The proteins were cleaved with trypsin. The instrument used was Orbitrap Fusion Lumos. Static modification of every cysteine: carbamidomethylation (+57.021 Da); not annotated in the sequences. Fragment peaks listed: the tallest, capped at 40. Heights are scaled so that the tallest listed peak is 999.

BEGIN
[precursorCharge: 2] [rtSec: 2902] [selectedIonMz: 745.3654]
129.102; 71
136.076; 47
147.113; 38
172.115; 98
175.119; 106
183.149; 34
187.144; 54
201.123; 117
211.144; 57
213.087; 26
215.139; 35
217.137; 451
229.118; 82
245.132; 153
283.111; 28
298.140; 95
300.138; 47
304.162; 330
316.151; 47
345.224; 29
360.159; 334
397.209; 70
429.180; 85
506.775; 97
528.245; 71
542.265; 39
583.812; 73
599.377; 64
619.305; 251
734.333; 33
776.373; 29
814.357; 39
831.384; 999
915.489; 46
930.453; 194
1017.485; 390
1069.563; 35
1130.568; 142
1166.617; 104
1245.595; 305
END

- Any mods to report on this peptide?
  Reportable modification: yes; deamidation on N3.

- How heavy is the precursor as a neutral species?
  1488.716 Da, which is the difference m/z − 1.00728 multiplied by 2.

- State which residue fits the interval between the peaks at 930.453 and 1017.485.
  The residue matching the gap of 87.032 is serine (S), residue mass 87.032.

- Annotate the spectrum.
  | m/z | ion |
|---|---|
| 175.119 | y1 |
| 304.162 | y2 |
| 619.305 | y5 |
| 734.333 | y6 |
| 831.384 | y7 |
| 930.453 | y8 |
| 1017.485 | y9 |
| 1130.568 | y10 |
| 1245.595 | y11 |
| 245.132 | b2 |
| 360.159 | b3 |
| 814.357 | y7-NH3 |
| 542.265 | b5-H2O |
| 217.137 | a2 |
| 201.123 | internal LS |
| 213.087 | internal PD |
| 229.118 | internal IN[+0.9840] |
| 298.140 | internal N[+0.9840]LS-H2O |
| 316.151 | internal N[+0.9840]LS |

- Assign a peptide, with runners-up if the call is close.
  MIN[+0.9840]LSVPDTVDER
Estimated probability: 99%

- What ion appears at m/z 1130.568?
  You are looking at y10 at m/z 1130.568, which corresponds to the last 10 residues (LSVPDTVDER), charge 1+.